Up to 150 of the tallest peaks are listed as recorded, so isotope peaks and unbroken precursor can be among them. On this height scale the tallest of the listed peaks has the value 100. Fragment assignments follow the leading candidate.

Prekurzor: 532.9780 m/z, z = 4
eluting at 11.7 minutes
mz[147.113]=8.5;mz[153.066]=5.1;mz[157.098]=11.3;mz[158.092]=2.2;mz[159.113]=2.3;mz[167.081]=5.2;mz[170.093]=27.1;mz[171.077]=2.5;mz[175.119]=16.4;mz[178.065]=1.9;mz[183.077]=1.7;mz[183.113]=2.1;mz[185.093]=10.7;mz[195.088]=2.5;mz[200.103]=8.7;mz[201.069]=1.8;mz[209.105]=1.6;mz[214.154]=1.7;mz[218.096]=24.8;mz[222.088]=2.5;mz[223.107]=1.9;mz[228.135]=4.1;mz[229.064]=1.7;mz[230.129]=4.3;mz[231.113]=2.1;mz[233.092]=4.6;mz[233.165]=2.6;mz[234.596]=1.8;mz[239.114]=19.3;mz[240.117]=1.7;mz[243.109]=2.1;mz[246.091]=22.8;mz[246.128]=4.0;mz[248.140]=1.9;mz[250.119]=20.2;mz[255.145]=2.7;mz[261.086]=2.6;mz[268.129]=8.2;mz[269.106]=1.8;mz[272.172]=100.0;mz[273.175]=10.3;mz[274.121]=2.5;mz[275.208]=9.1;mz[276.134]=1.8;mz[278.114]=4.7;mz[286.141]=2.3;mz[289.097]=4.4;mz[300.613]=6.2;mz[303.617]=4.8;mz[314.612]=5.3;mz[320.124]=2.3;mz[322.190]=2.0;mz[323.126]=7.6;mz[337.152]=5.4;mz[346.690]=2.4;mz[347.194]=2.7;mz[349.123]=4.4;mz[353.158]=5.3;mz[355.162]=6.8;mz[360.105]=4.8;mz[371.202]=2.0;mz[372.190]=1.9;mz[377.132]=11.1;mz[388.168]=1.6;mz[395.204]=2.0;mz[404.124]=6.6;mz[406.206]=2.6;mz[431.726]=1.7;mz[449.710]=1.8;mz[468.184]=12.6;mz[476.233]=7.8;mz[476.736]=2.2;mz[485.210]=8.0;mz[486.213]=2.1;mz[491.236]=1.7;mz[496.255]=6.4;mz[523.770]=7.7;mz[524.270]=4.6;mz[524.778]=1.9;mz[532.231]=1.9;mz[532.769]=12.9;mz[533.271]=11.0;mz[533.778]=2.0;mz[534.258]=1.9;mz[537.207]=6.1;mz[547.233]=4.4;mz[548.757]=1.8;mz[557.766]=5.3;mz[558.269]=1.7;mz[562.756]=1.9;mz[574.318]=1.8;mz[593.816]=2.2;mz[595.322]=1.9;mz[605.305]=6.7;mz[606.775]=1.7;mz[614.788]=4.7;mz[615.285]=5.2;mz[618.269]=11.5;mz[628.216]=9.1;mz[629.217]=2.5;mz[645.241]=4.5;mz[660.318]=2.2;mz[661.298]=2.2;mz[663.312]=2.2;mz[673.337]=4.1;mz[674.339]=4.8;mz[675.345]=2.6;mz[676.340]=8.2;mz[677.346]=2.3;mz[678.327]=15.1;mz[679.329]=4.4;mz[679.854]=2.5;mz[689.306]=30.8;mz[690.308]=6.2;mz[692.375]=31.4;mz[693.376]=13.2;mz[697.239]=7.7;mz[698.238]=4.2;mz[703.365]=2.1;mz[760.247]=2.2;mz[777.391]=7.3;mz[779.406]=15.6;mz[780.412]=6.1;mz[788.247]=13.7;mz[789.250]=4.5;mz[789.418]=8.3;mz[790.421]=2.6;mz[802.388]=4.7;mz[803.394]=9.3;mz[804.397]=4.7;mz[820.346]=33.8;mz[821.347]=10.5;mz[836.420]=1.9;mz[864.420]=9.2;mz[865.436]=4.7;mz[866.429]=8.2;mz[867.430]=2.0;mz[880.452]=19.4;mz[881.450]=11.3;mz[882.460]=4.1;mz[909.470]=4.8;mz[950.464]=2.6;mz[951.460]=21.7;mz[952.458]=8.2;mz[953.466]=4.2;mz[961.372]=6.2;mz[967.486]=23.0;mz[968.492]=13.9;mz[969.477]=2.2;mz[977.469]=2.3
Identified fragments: 147.113 y1+ +K, 275.208 y2+ +K, 678.327 y5+ +C(+57.02)QD, 777.391 y6+ +V, 864.420 y7+ +S, 951.460 y8+ +S, 476.233 y8++, 557.766 y9++ +Y, 614.788 y10++ +N, 239.114 b2+ +TH, 353.158 b3+ +N, 468.184 b4+ +D, 234.596 b4++, 628.216 b5+ +C(+57.02), 314.612 b5++, 788.247 b6+ +C(+57.02), 660.318 y5-H2O+, 661.298 y5-NH3+, 548.757 y9-H2O++, 760.247 a6+, 240.117 b2+ iso1, 476.736 y8++ iso1, 558.269 y9++ iso1, 615.285 y10++ iso1, 629.217 b5+ iso1, 679.329 y5+ iso1, 789.250 b6+ iso1, 952.458 y8+ iso1, 953.466 y8+ iso2
Peptide: THNDC(+57.02)C(+57.02)INYSSVC(+57.02)QDKK
Certainty: high
Error: +2.7 ppm; Explained intensity: 19%; Cleavages seen: 13 of 16; Protein: Ectonucleotide pyrophosphatase/phosphodiesterase family member 1 (Enpp1, P06802); Species: Mus musculus; Neutral mass: 2127.883 Da; Order not shown by the fragments: T1-H2, C13-D15

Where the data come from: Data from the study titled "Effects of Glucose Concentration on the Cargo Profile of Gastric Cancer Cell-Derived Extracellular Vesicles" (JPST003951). organism=Mus musculus. Conditions of this sample: strain: GAN-KP gastric cancer cells; material: extracellular vesicles from conditioned medium. Digestion: trypsin. Spectrometer: Q Exactive.